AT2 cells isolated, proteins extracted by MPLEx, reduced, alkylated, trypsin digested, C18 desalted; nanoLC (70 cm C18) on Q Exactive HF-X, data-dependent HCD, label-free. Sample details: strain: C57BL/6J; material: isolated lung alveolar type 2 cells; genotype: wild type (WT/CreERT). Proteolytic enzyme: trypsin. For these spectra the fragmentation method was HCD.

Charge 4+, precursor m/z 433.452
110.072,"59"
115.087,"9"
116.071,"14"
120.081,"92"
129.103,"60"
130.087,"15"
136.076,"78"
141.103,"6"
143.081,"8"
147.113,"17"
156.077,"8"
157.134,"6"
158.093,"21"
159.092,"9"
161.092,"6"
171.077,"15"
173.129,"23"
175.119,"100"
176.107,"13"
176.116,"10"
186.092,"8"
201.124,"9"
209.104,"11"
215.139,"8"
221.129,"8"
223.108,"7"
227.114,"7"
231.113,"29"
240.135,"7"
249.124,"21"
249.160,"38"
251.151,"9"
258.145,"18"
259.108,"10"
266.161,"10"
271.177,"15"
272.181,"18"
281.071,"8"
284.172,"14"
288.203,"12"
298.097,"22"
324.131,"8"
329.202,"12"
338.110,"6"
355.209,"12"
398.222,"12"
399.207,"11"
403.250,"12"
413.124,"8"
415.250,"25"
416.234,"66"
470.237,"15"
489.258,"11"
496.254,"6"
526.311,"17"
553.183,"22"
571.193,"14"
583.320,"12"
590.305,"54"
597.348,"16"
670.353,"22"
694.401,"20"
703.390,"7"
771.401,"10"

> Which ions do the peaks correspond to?
* 147.113 = y1 +K
* 284.172 = y2 +H
* 355.209 = y3 +A
* 470.237 = y4 +D
* 583.320 = y5 +I
* 670.353 = y6 +S
* 771.401 = y7 +T
* 298.097 = b2 +C(+57.02)H
* 413.124 = b3 +D
* 571.193 = b5 +GT
* 129.103 = y1-H2O
* 130.087 = y1-NH3
* 266.161 = y2-H2O
* 553.183 = b5-H2O
* 324.131 = internal-DAH
* 110.072 = immonium H
* 120.081 = immonium F

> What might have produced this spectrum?
C(+57.02)HDGTLEFTSIDAHK (firm)

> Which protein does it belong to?
Serine/threonine-protein kinase VRK1 (Vrk1, Q80X41), residues 220 to 234.

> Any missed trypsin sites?
No missed cleavages.

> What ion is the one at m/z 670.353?
That peak, m/z 670.353, is y6: the last 6 residues (SIDAHK), charge 1+.

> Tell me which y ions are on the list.
y1, y2, y3, y4, y5, y6 and y7.